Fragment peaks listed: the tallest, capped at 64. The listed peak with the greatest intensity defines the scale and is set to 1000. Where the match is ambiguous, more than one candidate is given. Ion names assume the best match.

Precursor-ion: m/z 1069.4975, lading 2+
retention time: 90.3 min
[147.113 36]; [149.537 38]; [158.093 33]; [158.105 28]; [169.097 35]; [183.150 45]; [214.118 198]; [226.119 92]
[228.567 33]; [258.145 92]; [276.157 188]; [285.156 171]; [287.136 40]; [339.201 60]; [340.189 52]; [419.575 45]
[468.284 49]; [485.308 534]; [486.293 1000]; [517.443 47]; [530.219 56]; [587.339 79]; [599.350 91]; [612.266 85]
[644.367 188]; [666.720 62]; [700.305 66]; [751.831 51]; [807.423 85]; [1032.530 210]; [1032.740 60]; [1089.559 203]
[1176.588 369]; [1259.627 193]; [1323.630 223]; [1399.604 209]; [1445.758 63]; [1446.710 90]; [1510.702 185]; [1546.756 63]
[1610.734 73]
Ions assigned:
147.113 → y1
276.157 → y2
486.293 → y4
587.339 → y5
644.367 → y6
807.423 → y7
1032.530 → y9
1089.559 → y10
1176.588 → y11
1323.630 → y12
1610.734 → y14
214.118 → b2
285.156 → b3
258.145 → y2-18
468.284 → y4-18
1259.627 → y12-64
1546.756 → y14-64
612.266 → b6-17
226.119 → internal PQ
340.189 → internal PIE
Plausible peptides: {"VNAENTWM[+15.9949]SGPQYGTPIEK": "99%"}
Modified residues: oxidation on M8
Elemental formula: C93H140N24O32S
Calculated mass: 2136.9786 Da
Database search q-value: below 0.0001
Protein match: Outer membrane protein beta-barrel domain-containing protein (B9G79_11145, A0A1Z3N9I5)
Organism: Bdellovibrio bacteriovorus
Measured neutral mass: 2136.980 Da
Residues whose order the peaks leave open: V1-N2, E4-N5, T6-W7, P11-Q12, P16-I17

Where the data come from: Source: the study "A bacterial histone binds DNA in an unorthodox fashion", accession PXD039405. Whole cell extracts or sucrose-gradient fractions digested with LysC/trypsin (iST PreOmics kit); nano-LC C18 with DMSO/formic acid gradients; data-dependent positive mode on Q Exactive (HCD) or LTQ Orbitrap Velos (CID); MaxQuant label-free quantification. Experimental condition: organism: Bdellovibrio bacteriovorus; material: cells; extract: whole cell extract; method: Q Exactive, HCD, 120 min gradient. Digest: trypsin. Fragmentation used: HCD.